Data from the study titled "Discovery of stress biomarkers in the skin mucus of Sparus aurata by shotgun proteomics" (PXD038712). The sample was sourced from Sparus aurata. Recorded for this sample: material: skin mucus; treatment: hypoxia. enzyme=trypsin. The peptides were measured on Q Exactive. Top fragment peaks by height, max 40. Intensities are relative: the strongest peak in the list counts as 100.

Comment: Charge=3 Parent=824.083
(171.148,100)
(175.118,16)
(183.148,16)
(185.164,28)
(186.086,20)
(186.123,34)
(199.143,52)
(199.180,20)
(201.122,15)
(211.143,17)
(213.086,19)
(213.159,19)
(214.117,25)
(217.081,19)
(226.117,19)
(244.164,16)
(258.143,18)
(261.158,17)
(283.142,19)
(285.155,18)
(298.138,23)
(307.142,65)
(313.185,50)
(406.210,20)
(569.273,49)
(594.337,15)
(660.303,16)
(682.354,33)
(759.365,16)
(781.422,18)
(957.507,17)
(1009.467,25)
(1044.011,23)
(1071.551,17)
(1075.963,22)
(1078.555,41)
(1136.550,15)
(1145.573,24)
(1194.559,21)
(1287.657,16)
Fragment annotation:
307.142  y2
406.210  y3
569.273  y4
682.354  y5
781.422  y6
1078.555  y9
1044.011  y18++
1136.550  y20++
199.143  b2
313.185  b3
171.148  a2
183.148  int. PI-CO
185.164  int. VI-CO
186.086  int. NA
186.123  int. VN-CO
211.143  int. PI
213.086  int. DP
213.159  int. VI
214.117  int. VN
261.158  int. IF
285.155  int. VNA
298.138  int. PEA
594.337  int. PIFHV
Top hit: VVNAPIFHVNADDPEAVIYVC[Carbamidomethyl]K
Conf.: good
Chemical formula: C112H172N28O33S; Cleavages seen: 9 of 21; Source protein: 2-oxoglutarate dehydrogenase complex component E1 (OGDH, A0A671TLQ0); Neutral mass: 2469.227 Da; Order taken from the database: P5-D13, P14-A16, C21-K22